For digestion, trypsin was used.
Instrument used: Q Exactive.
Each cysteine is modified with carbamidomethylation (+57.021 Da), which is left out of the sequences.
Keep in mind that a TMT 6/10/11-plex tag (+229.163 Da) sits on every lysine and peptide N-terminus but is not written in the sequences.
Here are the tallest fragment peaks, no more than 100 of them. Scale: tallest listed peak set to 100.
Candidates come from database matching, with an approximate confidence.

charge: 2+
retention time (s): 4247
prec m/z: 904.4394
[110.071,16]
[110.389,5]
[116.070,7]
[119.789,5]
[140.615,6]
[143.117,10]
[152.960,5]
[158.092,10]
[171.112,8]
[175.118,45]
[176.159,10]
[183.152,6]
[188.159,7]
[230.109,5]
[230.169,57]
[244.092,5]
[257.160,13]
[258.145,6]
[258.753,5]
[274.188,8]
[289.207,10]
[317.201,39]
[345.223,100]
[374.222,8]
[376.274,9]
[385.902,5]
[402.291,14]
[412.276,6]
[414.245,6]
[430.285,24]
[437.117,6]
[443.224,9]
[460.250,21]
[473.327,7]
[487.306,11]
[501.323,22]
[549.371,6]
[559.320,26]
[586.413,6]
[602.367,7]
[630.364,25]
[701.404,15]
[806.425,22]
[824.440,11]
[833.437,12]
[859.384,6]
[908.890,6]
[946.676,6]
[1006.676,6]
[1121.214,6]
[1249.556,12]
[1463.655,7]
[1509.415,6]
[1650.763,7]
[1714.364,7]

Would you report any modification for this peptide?
Affirmative: deamidation on N12.

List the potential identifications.
SLAEACSEGDVN[Deamidated]AVR
Confidence: 99%

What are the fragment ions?
143.117 int AV-CO
158.092 y(1)-NH3+
171.112 int AV
175.118 y(1)+
230.169 cleaved tag
257.160 y(2)-NH3+
274.188 y(2)+
289.207 a(1)+
317.201 b(1)+
345.223 y(3)+
402.291 a(2)+
412.276 b(2)-H2O+
430.285 b(2)+
443.224 y(4)-NH3+
460.250 y(4)+
473.327 a(3)+
501.323 b(3)+
559.320 y(5)+
602.367 a(4)+
630.364 b(4)+
701.404 b(5)+
1249.556 b(10)+
1463.655 b(12)+

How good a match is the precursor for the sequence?
Computed m/z 904.4383, giving +1.2 ppm error.